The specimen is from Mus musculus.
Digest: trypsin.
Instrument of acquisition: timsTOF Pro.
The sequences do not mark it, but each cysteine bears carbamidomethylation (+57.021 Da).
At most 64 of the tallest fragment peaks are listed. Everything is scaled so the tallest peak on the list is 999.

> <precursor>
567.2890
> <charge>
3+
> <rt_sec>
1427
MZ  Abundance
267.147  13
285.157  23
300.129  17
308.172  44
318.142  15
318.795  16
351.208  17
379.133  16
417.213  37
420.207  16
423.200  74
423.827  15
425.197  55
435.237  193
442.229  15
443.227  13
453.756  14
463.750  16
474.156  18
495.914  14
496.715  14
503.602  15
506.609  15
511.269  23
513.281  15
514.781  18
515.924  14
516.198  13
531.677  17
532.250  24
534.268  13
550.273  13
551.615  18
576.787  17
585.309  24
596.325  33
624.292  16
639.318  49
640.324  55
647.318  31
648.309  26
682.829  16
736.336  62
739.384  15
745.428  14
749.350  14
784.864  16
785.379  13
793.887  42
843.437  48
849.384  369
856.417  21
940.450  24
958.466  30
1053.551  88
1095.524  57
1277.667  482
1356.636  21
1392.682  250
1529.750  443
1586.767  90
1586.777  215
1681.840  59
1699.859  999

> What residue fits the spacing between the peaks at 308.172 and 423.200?
The interval measures 115.028 and matches aspartate (D), residue mass 115.027.

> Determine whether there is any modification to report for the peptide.
No, none.

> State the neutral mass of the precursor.
1698.845 Da; that is (m/z − 1.00728) times 3.

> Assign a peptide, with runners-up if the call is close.
LGHDPYRLTPDPYR
Est. probability: 99%
Alternative assignments: none found

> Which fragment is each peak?
435.237  y3
647.318  y5
1277.667  y10
1392.682  y11
1529.750  y12
1586.767  y13
793.887  y13²⁺
308.172  b3
423.200  b4
420.207  b7²⁺
1053.551  b9
532.250  y4-H2O
843.437  y7-H2O
785.379  y13-NH3²⁺
1699.859  prec